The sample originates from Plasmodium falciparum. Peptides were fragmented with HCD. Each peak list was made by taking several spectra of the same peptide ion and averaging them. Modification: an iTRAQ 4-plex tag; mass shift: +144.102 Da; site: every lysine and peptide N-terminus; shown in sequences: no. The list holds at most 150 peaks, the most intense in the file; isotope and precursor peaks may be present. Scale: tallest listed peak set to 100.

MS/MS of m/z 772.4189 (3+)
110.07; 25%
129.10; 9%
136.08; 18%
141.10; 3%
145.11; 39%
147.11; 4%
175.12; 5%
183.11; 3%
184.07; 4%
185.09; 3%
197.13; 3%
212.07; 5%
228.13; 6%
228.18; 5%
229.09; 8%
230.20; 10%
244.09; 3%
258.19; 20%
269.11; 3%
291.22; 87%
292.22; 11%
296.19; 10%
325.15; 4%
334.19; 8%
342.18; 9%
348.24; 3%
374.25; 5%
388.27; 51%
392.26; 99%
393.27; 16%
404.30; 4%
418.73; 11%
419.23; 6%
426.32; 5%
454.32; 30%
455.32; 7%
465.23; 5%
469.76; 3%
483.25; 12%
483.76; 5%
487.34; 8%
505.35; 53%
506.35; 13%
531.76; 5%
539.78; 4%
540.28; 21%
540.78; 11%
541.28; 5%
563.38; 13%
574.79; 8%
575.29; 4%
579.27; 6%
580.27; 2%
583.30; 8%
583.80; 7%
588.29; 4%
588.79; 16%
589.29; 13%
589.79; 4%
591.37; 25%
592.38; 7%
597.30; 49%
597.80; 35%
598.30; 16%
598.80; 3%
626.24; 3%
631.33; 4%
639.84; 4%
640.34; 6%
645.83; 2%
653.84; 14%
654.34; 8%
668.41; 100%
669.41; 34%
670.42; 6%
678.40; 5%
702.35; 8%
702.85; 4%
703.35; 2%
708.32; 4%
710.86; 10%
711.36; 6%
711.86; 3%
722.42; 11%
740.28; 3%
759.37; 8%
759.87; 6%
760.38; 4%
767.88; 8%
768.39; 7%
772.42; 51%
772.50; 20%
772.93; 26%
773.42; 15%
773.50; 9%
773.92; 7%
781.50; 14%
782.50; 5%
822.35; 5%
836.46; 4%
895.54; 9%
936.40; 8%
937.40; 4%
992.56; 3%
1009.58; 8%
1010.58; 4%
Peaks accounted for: y1 +K 291.22 | y2 +T 392.26 | y3 +I 505.35 | y4 +Y 668.41 | y5 +I 781.50 | y6 +N 895.54 | y7 +N 1009.58 | y15+++ 654.34 | b1 +I 258.19 | b3 +PV 454.32 | b4 +H 591.37 | b4++ 296.19 | b5 +M 722.42 | b6 +N 836.46 | b6++ 418.73 | b7++ +E 483.25 | b8++ +N 540.28 | b9++ +N 597.30 | b10++ +L 653.84 | b11++ +N 710.86 | b12++ +N 767.88 | y2-H2O 374.25 | y3-H2O 487.34 | y7-NH3 992.56 | b8-NH3++ 531.76 | b9-H2O++ 588.29 | b9-NH3++ 588.79 | b11-NH3++ 702.35 | b12-NH3++ 759.37 | a1 230.20 | a3 426.32 | a4 563.38 | parent+++ 772.42 | int. PV 197.13 | int. NL 228.13 | int. NN 229.09 | int. NE 244.09 | int. HM 269.11 | int. PVH 334.19 | int. NNL 342.18 | int. PVHM 465.23 | int. PVHMN 579.27 | int. PVHMNE 708.32 | immonium H 110.07 | immonium Y 136.08 | intact tag 145.11 | y1 isotope 292.22 | y2 isotope 393.27 | b6++ isotope 419.23 | b3 isotope 455.32 | b7++ isotope 483.76 | y3 isotope 506.35 | b8++ isotope 540.78 | b8++ 2nd isotope 541.28 | int. PVHMN isotope 580.27 | b9-NH3++ isotope 589.29 | b9-NH3++ 2nd isotope 589.79 | b4 isotope 592.38 | b9++ isotope 597.80 | b9++ 2nd isotope 598.30 | b9++ 3rd isotope 598.80 | y4 isotope 669.41 | y4 2nd isotope 670.42 | b11-NH3++ isotope 702.85 | b11-NH3++ 2nd isotope 703.35 | b11++ isotope 711.36 | b11++ 2nd isotope 711.86 | b12-NH3++ isotope 759.87 | b12-NH3++ 2nd isotope 760.38 | b12++ isotope 768.39 | y5 isotope 782.50 | y7 isotope 1010.58
Likeliest peptide: IPVHMNENNLNNIYITK 99%
Modified residues: only the fixed ones | Backbone bonds with an ion: 16 of 16 | Order not shown by the fragments: none